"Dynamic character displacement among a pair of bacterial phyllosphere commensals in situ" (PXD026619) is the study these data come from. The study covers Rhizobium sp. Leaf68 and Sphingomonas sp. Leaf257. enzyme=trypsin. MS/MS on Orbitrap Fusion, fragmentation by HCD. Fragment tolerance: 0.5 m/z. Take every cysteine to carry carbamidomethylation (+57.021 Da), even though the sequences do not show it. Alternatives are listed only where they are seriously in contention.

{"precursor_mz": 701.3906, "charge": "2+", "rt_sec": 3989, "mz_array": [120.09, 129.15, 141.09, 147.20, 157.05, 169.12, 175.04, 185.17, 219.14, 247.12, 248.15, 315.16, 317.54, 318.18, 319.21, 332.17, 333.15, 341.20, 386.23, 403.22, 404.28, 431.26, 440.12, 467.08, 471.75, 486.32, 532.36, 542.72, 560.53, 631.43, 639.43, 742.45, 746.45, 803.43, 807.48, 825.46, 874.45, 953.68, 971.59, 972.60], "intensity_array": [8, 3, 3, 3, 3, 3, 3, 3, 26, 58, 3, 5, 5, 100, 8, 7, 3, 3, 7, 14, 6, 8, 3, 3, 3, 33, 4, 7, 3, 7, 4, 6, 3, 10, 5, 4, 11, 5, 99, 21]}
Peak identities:
| m/z | ion |
|---|---|
| 147.20 | y1 +K |
| 404.28 | y4 +ASV |
| 532.36 | y5 +Q |
| 631.43 | y6 +V |
| 746.45 | y7 +D |
| 803.43 | y8 +G |
| 874.45 | y9 +A |
| 971.59 | y10 +P |
| 486.32 | y10^2 |
| 542.72 | y11^2 +L |
| 247.12 | b2 +VF |
| 318.18 | b3 +A |
| 431.26 | b4 +L |
| 129.15 | y1-18 |
| 315.16 | y3-18 |
| 386.23 | y4-18 |
| 219.14 | a2 |
| 403.22 | a4 |
| 120.09 | immonium F |
| 972.60 | y10 iso1 |
Proposed peptide: VFALPAGDVQASVK (0.99)
Formula: C64H104N16O19
Monoisotopic mass: 1400.7664 Da
Precursor mass error: +0.2 ppm
Share of listed intensity explained: 85%
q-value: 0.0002
Measured neutral mass: 1400.767 Da